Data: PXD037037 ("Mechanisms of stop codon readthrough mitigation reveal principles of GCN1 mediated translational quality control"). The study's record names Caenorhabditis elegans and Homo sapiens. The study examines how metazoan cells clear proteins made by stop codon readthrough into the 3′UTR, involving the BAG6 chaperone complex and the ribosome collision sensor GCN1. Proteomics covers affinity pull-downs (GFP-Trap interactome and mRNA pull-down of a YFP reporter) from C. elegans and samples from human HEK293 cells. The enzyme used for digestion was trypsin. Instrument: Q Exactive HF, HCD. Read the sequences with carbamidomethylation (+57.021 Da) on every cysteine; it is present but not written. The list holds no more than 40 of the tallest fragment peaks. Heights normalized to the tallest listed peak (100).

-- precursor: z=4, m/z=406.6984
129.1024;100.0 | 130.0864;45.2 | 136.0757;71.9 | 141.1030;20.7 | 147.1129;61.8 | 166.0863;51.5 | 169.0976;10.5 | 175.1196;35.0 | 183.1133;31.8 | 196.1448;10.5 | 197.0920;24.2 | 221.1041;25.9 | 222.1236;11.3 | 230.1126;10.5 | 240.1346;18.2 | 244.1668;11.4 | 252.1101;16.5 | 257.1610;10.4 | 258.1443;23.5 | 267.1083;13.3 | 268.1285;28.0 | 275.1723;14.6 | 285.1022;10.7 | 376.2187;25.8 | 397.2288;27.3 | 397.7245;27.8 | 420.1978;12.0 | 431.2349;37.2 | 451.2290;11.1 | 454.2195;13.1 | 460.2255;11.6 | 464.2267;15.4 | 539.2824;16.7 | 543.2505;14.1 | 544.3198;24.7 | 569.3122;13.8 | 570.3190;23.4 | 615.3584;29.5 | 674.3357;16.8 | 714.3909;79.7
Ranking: {"VM[Oxidation]HEALHNHYTQK": "likely, 75%", "VMH[Oxidation]EALHNHYTQK": "long shot, 10%"}
Same sequence; the site is what is uncertain.
Neutral mass: 1622.764 Da
Marked peaks, taking the likeliest candidate: y1-H2O at 129.1024, immonium Y at 136.0757, y1 at 147.1129, y1-NH3 at 130.0864, b2-CH4SO at 183.1133, y3 at 376.2187, y2-NH3 at 258.1443, y4 at 539.2824, y7++ at 464.2267, y2 at 275.1723, b9++ at 543.2505, int(HEAL) at 451.2290, y2-H2O at 257.1610